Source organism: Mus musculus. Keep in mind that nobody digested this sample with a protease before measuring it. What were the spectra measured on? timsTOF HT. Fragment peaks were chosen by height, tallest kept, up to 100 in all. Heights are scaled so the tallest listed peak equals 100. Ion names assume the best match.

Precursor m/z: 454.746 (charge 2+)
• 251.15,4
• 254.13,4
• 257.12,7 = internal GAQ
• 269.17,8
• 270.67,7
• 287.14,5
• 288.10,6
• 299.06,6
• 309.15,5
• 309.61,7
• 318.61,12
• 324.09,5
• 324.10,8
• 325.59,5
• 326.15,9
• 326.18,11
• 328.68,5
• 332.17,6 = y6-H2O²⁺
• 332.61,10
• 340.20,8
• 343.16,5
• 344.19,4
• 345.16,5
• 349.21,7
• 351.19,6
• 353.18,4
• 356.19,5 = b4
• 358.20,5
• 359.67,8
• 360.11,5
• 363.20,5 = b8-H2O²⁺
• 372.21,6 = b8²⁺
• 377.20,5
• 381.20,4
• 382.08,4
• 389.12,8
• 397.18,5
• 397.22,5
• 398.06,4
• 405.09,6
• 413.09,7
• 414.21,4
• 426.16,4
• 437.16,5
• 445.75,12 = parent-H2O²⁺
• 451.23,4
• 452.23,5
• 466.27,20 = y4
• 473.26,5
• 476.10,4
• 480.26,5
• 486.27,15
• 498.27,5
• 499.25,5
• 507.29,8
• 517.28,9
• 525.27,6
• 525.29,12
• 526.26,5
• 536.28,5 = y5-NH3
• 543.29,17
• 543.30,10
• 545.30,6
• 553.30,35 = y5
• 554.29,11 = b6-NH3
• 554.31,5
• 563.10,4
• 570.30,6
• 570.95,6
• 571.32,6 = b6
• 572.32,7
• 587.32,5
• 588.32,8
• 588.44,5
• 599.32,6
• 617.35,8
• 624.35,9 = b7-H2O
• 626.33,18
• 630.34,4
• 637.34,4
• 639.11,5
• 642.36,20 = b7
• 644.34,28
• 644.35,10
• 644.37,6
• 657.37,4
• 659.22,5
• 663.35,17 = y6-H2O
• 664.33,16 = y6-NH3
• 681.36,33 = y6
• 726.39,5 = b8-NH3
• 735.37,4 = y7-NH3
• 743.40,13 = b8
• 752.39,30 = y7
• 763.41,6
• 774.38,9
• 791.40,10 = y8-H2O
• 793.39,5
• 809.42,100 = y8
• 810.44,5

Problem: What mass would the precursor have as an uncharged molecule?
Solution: The expression (m/z − 1.00728) × 2 evaluates to 907.477 Da.

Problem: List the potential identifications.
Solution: VGAQSKATF
Match probability: 99%

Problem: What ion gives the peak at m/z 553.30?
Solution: m/z 553.30 = y5; the last 5 residues (SKATF), charge 1+.

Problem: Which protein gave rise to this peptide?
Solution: Inter-alpha-trypsin inhibitor heavy chain H1 (Itih1, Q61702), residues 149 to 157.